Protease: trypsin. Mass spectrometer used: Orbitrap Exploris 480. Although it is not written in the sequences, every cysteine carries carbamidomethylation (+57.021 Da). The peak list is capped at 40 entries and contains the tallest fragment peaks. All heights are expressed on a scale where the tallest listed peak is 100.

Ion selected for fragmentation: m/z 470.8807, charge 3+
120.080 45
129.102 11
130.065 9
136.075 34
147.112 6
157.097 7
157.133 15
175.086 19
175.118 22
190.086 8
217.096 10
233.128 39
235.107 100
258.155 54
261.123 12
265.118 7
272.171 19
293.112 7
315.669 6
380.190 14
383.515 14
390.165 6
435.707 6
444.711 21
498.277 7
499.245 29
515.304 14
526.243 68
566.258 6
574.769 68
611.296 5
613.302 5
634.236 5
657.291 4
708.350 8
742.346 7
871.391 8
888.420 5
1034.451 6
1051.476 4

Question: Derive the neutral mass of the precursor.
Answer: Computed: 1409.620 Da. Method: (m/z − 1.00728) × 3.

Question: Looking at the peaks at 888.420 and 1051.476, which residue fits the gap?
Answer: The residue mass of tyrosine (Y) is 163.063, which matches the gap of 163.056.

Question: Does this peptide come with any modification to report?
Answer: No, nothing to report.

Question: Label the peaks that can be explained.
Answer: {"175.118": "y1", "272.171": "y2", "515.304": "y4", "258.155": "y4^2", "315.669": "y5^2", "380.190": "y6^2", "888.420": "y7", "444.711": "y7^2", "1051.476": "y8", "526.243": "y8^2", "574.769": "y9^2", "383.515": "y9^3", "498.277": "y4-NH3", "613.302": "y5-NH3", "742.346": "y6-NH3", "871.391": "y7-NH3", "435.707": "y7-H2O^2", "1034.451": "y8-NH3", "566.258": "y9-NH3^2", "235.107": "a2", "233.128": "internal PY-CO", "261.123": "internal PY", "265.118": "internal YE-CO", "293.112": "internal YE", "390.165": "internal PYE", "634.236": "internal PYEED", "120.080": "Imm-F", "136.075": "Imm-Y"}

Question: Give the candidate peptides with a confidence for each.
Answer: {"DFPYEEDSRPR": 0.99}